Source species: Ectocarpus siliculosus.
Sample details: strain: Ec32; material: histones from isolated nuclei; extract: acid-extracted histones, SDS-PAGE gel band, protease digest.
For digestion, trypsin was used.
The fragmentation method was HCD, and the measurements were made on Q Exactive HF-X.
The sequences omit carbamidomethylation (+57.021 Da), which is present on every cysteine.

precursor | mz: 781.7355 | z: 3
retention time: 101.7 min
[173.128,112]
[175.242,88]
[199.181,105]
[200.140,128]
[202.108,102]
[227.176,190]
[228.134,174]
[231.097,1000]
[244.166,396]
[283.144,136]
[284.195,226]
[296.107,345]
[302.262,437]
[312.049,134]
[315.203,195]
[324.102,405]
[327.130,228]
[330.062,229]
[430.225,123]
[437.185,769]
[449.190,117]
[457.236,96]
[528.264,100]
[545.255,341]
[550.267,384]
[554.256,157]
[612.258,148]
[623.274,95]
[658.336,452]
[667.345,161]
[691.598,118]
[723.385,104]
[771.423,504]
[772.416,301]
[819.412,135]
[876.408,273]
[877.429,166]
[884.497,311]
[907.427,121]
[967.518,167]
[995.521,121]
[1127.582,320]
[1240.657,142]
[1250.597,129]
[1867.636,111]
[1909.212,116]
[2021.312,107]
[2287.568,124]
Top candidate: CYILPDNLNLDQLLIDDAPK
Confidence: secure
Mods: only the fixed ones; Molecular formula: C104H167N25O34S; Bonds covered: 13 of 19; Protein: Small nuclear ribonucleoprotein Sm D1 (SmD1, D7FT15); Position in protein: 67-86; Organism: Ectocarpus siliculosus; Precursor neutral mass: 2342.185 Da
Ions assigned: {"internal-IL-28": 199.181, "internal-NL-28": 200.140, "internal-IL": 227.176, "internal-NL": 228.134, "y_2": 244.166, "a_2": 296.107, "y_3": 315.203, "b_2": 324.102, "internal-PDN": 327.130, "y_4": 430.225, "b_3": 437.185, "y_5": 545.255, "b_4": 550.267, "internal-PDNLN": 554.256, "y_6": 658.336, "y_7": 771.423, "b_7": 876.408, "y_8": 884.497, "y_10": 1127.582, "y_11": 1240.657}